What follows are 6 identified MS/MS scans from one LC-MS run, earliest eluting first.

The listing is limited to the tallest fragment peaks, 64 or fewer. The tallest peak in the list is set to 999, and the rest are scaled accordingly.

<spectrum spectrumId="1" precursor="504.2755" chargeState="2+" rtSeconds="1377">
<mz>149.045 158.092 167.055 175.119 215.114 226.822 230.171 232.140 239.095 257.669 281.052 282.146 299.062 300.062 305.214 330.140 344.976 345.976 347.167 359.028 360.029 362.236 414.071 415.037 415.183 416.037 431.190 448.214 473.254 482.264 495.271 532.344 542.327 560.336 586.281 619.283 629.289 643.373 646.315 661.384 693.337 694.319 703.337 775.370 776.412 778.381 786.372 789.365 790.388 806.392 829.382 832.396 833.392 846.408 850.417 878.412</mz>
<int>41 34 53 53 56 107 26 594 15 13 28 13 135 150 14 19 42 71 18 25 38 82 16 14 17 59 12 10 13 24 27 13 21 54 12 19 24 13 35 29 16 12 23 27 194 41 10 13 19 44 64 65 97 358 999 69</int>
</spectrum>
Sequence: [+304.2071]-GPTTDGR - high, 99%
Modifications: a TMTpro tag on the N-terminus | Theoretical neutral mass: 1006.5368 Da | Taxon: Bdellovibrio bacteriovorus | Residues the ladder does not order: P2-T3
Peak identities:
y1: 175.119
y2: 232.140
y3: 347.167
y4: 448.214
y6: 646.315
b1: 362.236
b3: 560.336
b4: 661.384
b5: 776.412
y1-NH3: 158.092
y2-NH3: 215.114
y3-NH3: 330.140
y4-NH3: 431.190
y6-NH3: 629.289
b3-H2O: 542.327
b4-H2O: 643.373
a3: 532.344
prec-H2O(2+): 495.271
internal PTTD: 415.183
intact tag: 305.214

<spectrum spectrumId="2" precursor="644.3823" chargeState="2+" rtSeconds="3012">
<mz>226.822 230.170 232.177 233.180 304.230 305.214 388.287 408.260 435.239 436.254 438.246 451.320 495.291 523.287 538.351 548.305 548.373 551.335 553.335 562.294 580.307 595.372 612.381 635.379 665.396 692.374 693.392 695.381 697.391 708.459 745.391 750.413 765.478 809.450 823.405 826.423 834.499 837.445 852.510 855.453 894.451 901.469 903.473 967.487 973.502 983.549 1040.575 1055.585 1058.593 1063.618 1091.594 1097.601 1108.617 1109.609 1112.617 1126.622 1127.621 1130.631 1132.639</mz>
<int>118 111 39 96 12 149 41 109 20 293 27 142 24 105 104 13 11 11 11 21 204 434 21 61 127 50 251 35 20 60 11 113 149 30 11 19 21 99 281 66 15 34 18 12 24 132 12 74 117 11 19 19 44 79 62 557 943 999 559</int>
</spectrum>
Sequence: [+304.2071]-MSGIGSK[+304.2071] - high, 99%
Modifications: a TMTpro tag on the N-terminus and a TMTpro tag on K7 | Theoretical neutral mass: 1286.7514 Da | Taxon: Bdellovibrio bacteriovorus | Residues the ladder does not order: none
Peak identities:
y1: 451.320
y2: 538.351
y3: 595.372
y4: 708.459
y5: 765.478
y6: 852.510
b1: 436.254
b2: 523.287
b3: 580.307
b4: 693.392
b5: 750.413
b6: 837.445
y6-H2O: 834.499
b3-H2O: 562.294
a1: 408.260
a2: 495.291
a4: 665.396
a6: 809.450
prec-H2O(2+): 635.379
intact tag: 305.214

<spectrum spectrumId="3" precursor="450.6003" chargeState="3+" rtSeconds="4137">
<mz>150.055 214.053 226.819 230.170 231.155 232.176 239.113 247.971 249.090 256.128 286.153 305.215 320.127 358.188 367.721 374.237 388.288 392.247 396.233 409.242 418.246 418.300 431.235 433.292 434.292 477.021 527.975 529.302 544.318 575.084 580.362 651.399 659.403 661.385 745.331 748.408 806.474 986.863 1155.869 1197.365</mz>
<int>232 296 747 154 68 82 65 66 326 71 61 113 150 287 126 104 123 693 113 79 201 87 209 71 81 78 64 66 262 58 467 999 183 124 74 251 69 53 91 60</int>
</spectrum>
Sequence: [+304.2071]-SPLGFIQQR - high, 99%
Modifications: a TMTpro tag on the N-terminus | Theoretical neutral mass: 1348.7788 Da | Taxon: Bdellovibrio bacteriovorus | Residues the ladder does not order: P2-L3, Q7-R9
Peak identities:
y3: 431.235
y4: 544.318
y6: 748.408
b1: 392.247
b4: 659.403
b5: 806.474
y2-NH3: 286.153
intact tag: 305.215

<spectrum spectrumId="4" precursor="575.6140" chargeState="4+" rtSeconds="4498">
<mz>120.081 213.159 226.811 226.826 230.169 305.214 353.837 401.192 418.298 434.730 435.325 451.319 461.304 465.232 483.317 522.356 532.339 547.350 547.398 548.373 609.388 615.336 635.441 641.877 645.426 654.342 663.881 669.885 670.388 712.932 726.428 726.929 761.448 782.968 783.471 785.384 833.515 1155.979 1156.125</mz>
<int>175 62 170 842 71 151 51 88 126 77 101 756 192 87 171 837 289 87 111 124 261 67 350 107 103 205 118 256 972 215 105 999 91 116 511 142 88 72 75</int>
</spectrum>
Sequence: [+304.2071]-LDK[+304.2071]ETSGIIVIAK[+304.2071] - high, 99%
Modifications: a TMTpro tag on the N-terminus, a TMTpro tag on K3 and a TMTpro tag on K13 | Theoretical neutral mass: 2298.4344 Da | Taxon: Bdellovibrio bacteriovorus | Residues the ladder does not order: D2-K3, E4-S6
Peak identities:
y1: 451.319
y2: 522.356
y3: 635.441
b1: 418.298
b3(2+): 483.317
b6(2+): 641.877
b7(2+): 670.388
b8(2+): 726.929
b9(2+): 783.471
internal IV: 213.159
intact tag: 305.214

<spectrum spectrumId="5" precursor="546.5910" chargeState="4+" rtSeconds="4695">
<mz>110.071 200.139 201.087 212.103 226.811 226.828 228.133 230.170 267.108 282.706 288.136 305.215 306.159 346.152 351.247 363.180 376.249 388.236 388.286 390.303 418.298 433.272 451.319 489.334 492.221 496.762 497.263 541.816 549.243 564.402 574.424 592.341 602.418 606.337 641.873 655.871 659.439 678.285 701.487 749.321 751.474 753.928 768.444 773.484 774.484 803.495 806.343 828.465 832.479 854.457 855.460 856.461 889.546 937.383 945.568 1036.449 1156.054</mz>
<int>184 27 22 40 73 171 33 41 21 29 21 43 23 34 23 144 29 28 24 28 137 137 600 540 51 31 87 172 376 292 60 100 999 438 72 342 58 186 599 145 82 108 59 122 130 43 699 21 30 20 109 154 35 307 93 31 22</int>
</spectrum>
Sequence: [+304.2071]-ASQLAGLHEVPVILK[+304.2071] - high, 99%
Modifications: a TMTpro tag on the N-terminus and a TMTpro tag on K15 | Theoretical neutral mass: 2182.3335 Da | Taxon: Bdellovibrio bacteriovorus | Residues the ladder does not order: S2-G6, P11-V12
Peak identities:
y1: 451.319
y2: 564.402
y2(2+): 282.706
b1: 376.249
b6: 832.479
b7: 945.568
b8(2+): 541.816
b9(2+): 606.337
b10(2+): 655.871
b12(2+): 753.928
imm. H: 110.071
intact tag: 305.215

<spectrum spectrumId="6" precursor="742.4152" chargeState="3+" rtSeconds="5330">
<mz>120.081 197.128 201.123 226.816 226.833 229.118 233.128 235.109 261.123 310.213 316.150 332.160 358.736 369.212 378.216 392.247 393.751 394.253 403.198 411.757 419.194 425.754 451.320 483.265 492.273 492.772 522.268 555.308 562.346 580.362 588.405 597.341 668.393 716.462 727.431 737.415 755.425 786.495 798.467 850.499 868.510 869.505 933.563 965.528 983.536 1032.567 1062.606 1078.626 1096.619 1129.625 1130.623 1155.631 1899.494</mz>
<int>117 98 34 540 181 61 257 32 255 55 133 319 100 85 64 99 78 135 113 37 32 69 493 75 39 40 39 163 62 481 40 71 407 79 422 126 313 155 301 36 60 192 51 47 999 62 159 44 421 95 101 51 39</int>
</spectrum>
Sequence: [+304.2071]-SYLSLDLPYAAFEK[+304.2071] - high, 99%
Modifications: a TMTpro tag on the N-terminus and a TMTpro tag on K14 | Theoretical neutral mass: 2224.2277 Da | Taxon: Bdellovibrio bacteriovorus | Residues the ladder does not order: none
Peak identities:
y1: 451.320
y2: 580.362
y3: 727.431
y4: 798.467
y5: 869.505
y6: 1032.567
y7: 1129.625
b1: 392.247
b2: 555.308
b3: 668.393
b4: 755.425
b5: 868.510
b6: 983.536
b7: 1096.619
y2-H2O: 562.346
b4-H2O: 737.415
b5-H2O: 850.499
b6-H2O: 965.528
internal LS: 201.123
internal LD: 229.118
internal PY-CO: 233.128
internal YA: 235.109
internal PY: 261.123
internal SLD: 316.150
internal PYA: 332.160
internal PYAA: 403.198
internal AAFE: 419.194
imm. F: 120.081
y7 iso1: 1130.623

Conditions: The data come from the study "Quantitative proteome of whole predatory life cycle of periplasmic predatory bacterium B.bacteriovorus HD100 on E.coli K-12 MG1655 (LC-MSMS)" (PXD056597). Sample organism: Bdellovibrio bacteriovorus HD100. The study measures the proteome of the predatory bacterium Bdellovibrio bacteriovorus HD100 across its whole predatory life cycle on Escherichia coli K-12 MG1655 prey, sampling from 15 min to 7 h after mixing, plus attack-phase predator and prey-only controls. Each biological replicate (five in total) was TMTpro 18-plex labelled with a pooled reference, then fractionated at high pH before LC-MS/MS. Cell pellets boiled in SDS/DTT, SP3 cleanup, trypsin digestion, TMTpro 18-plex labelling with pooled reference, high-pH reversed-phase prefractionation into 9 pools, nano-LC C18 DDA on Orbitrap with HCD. Proteolytic enzyme: trypsin. Acquisition was done on Orbitrap Fusion Lumos.